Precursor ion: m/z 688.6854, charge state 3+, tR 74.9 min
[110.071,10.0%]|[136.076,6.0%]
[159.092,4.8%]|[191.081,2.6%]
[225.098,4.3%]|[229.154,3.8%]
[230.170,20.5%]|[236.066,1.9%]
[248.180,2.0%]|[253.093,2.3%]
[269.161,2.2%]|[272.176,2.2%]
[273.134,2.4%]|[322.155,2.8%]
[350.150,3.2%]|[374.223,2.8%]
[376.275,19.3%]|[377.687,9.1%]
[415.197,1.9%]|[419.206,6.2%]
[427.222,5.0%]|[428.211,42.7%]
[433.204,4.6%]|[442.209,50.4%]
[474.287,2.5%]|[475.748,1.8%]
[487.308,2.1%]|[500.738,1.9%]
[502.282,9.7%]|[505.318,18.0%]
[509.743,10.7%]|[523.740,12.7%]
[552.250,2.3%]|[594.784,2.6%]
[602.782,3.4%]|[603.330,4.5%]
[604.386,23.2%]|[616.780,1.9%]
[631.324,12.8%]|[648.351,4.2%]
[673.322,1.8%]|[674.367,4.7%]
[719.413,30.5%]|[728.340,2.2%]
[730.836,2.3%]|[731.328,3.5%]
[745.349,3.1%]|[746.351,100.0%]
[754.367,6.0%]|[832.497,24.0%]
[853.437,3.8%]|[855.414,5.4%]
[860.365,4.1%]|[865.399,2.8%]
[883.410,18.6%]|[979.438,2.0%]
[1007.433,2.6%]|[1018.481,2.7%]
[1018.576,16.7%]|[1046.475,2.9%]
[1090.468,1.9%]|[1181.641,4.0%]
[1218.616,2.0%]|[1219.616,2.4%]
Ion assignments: 376.275 is y1, 505.318 is y2, 604.386 is y3, 719.413 is y4, 832.497 is y5, 1018.576 is y6, 1181.641 is y7, 374.223 is b2, 502.282 is b3, 631.324 is b4, 746.351 is b5, 883.410 is b6, 442.209 is b6 2+, 1046.475 is b7, 523.740 is b7 2+, 616.780 is b8 2+, 673.322 is b9 2+, 730.836 is b10 2+, 487.308 is y2-H2O, 728.340 is b5-H2O, 865.399 is b6-H2O, 433.204 is b6-H2O 2+, 474.287 is a3, 603.330 is a4, 855.414 is a6, 1018.481 is a7, 225.098 is int(DH-CO), 253.093 is int(DH), 322.155 is int(YW-CO), 350.150 is int(YW), 415.197 is int(WLD), 110.071 is immonium H, 136.076 is immonium Y, 159.092 is immonium W, 230.170 is whole tag
What it could be:
1. (tmt)-SGQEDHYWLDVEK(tmt) | secure
Modified residues: a TMT 6/10/11-plex tag on the N-terminus and a TMT 6/10/11-plex tag on K13; Molecular formula: C87[13C]8H140N20[15N]2O29; Intensity explained: 75%; Bond coverage: 11 of 12; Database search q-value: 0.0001; Organism: Mus musculus; Measured neutral mass: 2063.034 Da

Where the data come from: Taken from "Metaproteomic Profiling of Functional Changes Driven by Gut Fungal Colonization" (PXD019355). Taxonomy: Mus musculus. Recorded for this sample: material: jejunal tissue. Digest: trypsin. Which instrument and fragmentation? Orbitrap Fusion Lumos and HCD.